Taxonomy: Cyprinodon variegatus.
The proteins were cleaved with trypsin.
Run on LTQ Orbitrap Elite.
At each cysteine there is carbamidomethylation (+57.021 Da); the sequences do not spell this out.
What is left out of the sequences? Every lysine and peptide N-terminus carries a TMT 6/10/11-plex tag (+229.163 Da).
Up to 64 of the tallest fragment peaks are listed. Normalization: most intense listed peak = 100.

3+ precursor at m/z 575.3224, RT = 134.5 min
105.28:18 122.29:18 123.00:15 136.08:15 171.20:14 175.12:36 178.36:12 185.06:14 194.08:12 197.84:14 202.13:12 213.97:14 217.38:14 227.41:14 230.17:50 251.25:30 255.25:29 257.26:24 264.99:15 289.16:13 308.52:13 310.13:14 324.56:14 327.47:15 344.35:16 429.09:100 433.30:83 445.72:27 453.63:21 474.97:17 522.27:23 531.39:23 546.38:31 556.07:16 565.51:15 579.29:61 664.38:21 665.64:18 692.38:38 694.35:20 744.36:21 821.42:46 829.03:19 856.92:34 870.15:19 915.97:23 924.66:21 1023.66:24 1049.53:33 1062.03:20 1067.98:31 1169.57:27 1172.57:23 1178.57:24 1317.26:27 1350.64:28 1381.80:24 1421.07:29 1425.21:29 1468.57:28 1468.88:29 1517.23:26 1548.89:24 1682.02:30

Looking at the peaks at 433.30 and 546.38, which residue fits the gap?
The spacing of 113.08 matches leucine or isoleucine (L/I), whose residue mass is 113.08.

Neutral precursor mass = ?
1722.945 Da, calculated as (m/z − 1.00728) × 3.

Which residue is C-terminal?
It is lysine (K).

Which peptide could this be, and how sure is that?
YEGLEIDELGK
How sure: 0.99

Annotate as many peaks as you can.
433.30 (y2 +GK), 546.38 (y3 +L), 522.27 (b2 +YE), 579.29 (b3 +G), 692.38 (b4 +L), 821.42 (b5 +E), 1049.53 (b7 +ID), 1178.57 (b8 +E), 664.38 (a4), 136.08 (Imm-Y), 230.17 (tag ion)

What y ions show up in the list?
y2 and y3.